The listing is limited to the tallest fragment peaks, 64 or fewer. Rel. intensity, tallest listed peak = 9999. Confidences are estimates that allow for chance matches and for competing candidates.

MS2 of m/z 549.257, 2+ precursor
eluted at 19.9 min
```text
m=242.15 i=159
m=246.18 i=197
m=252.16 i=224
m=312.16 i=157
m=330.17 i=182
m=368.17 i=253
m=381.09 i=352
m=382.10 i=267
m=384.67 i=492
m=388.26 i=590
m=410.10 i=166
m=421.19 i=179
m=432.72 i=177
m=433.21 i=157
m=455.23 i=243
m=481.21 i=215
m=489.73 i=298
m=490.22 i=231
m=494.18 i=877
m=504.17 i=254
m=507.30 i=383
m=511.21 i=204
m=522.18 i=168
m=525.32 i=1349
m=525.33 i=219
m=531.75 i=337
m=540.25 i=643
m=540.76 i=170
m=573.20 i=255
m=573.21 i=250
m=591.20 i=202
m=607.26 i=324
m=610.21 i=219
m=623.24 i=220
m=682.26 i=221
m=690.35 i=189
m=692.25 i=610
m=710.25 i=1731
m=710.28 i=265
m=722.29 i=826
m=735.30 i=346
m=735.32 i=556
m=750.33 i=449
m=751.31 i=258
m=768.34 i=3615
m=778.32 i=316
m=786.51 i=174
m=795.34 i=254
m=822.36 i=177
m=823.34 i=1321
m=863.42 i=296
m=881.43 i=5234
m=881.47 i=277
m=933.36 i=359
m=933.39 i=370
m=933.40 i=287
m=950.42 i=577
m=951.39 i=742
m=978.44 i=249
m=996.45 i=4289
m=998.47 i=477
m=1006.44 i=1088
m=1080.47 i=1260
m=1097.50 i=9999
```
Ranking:
1. TDLY(ph)HLQK 99%
Mods: phosphorylation on Y4
Elemental formula: C46H73N12O17P
Theoretical neutral mass: 1096.4954 Da
Cleavages seen: 7 of 7
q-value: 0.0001
Order not fixed by the main ion series: none
Annotation: 312.16 -> b3-H2O, 330.17 -> b3, 381.09 -> internal Y(ph)H, 384.67 -> y5^2+, 388.26 -> y3, 489.73 -> y7-H2O^2+, 490.22 -> y7-NH3^2+, 507.30 -> y4-H2O, 525.32 -> y4, 540.25 -> prec-H2O^2+, 573.20 -> b4, 607.26 -> internal LY(ph)HL, 682.26 -> a5, 692.25 -> b5-H2O, 710.25 -> b5, 751.31 -> y5-NH3, 768.34 -> y5, 795.34 -> a6, 823.34 -> b6, 881.43 -> y6, 933.39 -> b7-H2O, 951.39 -> b7, 978.44 -> y7-H2O, 996.45 -> y7, 1097.50 -> prec

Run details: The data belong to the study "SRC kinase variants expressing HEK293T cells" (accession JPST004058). The biological material was derived from Homo sapiens. Recorded for this sample: strain: HEK293T; material: cell lysate; extract: TiO2 phosphopeptide enrichment. Digestion was done with trypsin.